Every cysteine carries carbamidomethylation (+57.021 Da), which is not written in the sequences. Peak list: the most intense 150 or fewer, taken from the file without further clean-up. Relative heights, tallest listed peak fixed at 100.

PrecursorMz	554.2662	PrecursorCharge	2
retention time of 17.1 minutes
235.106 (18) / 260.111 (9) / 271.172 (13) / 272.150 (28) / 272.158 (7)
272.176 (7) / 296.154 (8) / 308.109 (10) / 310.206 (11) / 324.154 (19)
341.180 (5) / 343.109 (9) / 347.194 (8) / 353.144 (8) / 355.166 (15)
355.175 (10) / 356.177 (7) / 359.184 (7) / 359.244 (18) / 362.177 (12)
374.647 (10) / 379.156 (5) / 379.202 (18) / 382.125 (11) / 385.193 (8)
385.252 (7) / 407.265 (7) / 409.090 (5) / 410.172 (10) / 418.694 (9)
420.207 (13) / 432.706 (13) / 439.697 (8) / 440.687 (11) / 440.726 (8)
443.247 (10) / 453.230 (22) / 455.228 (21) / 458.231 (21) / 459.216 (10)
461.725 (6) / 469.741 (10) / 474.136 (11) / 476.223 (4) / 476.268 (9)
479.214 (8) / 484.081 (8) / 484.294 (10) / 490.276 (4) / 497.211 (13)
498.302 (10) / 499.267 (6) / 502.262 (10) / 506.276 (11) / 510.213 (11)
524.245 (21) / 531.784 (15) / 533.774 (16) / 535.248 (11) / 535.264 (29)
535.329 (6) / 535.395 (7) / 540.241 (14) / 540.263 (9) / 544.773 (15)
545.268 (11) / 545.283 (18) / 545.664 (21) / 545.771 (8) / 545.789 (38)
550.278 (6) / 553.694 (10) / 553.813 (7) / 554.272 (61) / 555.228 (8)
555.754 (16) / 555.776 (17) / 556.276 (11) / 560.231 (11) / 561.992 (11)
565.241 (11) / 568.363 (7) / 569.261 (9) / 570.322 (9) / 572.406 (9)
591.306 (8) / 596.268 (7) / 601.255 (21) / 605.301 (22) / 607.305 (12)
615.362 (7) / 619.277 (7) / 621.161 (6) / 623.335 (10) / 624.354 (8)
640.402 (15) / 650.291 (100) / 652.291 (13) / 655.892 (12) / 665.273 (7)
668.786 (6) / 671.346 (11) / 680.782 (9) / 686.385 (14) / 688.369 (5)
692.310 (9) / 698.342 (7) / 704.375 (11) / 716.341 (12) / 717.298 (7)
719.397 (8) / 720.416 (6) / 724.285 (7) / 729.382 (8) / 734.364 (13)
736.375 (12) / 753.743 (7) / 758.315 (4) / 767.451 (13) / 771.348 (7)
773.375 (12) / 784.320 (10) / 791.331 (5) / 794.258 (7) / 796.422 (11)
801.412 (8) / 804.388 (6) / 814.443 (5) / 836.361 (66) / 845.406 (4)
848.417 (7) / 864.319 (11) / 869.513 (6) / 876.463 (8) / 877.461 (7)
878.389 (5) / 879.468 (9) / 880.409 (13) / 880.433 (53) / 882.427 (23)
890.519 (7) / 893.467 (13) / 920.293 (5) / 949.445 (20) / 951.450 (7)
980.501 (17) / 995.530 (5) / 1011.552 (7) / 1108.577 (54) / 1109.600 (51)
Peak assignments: 535.264 (y4) | 650.291 (y5 +D) | 836.361 (y6 +W) | 418.694 (y6++) | 949.445 (y7 +L) | 272.158 (b3 +ASL) | 458.231 (b4 +W) | 271.172 (y2-NH3) | 410.172 (y6-NH3++) | 545.268 (precursor-H2O++) | 545.771 (precursor-H2O++ iso1)
Possible identities:
  ASLWDSCLR, very strong, 98%
Calculated monoisotopic mass: 1106.5179 Da
Matched intensity: 15%
Cleavages seen: 4 of 8
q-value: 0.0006
Protein: beta-N-acetylhexosaminidase (Amuc_2109, B2UPP0)
Protein positions: 321-329

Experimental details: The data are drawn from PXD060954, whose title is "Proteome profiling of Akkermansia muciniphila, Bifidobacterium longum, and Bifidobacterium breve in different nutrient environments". Material from Akkermansia muciniphila ATCC BAA-835 was analysed. The sample: strain: ATCC BAA-835; treatment: monoculture; medium: BHI base medium; material: cell pellet; time: 24 h. Cleaved with trypsin. The instrument was timsTOF Pro.